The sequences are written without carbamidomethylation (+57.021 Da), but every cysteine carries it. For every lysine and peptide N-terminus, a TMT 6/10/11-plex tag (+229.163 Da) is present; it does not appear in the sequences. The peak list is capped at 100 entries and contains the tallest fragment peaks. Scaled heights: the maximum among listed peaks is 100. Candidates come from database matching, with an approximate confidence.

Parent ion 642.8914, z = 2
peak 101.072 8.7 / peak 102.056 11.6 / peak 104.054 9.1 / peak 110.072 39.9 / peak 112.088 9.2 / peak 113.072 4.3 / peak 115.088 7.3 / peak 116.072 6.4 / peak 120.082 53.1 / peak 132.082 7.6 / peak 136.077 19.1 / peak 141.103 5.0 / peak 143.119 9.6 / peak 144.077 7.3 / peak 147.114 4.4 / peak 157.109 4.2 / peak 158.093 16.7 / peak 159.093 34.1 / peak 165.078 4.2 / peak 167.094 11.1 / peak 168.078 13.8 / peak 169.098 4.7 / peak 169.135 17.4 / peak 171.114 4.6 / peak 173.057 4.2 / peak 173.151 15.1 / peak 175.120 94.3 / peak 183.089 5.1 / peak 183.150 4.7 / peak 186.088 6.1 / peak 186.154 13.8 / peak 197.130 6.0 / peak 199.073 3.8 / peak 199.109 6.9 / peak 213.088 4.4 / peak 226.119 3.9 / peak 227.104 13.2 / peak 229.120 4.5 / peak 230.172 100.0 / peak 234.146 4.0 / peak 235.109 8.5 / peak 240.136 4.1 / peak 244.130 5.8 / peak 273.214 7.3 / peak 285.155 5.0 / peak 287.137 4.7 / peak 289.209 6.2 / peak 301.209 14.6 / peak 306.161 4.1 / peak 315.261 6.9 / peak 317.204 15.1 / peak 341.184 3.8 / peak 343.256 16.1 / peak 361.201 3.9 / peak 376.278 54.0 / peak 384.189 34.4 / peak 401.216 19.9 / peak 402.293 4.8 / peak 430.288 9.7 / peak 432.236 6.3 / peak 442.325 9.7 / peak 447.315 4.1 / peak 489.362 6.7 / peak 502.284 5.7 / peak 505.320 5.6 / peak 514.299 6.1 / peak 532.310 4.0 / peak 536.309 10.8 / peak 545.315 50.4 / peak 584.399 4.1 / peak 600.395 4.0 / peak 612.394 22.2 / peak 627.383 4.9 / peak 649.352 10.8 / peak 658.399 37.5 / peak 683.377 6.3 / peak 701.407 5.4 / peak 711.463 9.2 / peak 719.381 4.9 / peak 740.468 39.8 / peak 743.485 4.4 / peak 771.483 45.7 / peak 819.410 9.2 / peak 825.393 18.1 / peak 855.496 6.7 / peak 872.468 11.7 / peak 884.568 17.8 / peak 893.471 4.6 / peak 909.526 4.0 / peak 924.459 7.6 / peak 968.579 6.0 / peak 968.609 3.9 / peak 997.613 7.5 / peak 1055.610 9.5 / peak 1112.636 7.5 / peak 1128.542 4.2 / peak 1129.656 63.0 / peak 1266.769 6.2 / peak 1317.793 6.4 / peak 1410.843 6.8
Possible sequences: {"SLDLIIPER": "confident"}
Modified residues: only the fixed ones
Elemental formula: C55[13C]4H102N13[15N]O17
Calculated mass: 1283.7652 Da
Mass error: +2.4 ppm
Bond coverage: 7 of 8
From protein: PAS sensor domain-containing protein (H16_B1710, Q0K0H9)
Measured neutral mass: 1283.768 Da
Fragment ions: 102.056 (E immonium), 112.088 (R-17 immonium), 157.109 (y1-18), 158.093 (y1-17), 175.120 (y1), 230.172 (whole tag), 287.137 (y2-17), 289.209 (a1), 317.204 (b1), 384.189 (y3-17), 401.216 (y3), 402.293 (a2), 430.288 (b2), 514.299 (y4), 545.315 (b3), 627.383 (y5), 658.399 (b4), 740.468 (y6), 743.485 (a5), 771.483 (b5), 855.496 (y7), 884.568 (b6), 968.579 (y8)

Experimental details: The sample material stems from Cupriavidus necator H16. Recorded for this sample: strain: H16; material: cells. Digestion enzyme: trypsin. Acquisition was done on Q Exactive. The peak lists were processed by MaxQuant, which moves fragments of known charge to their 1+ m/z.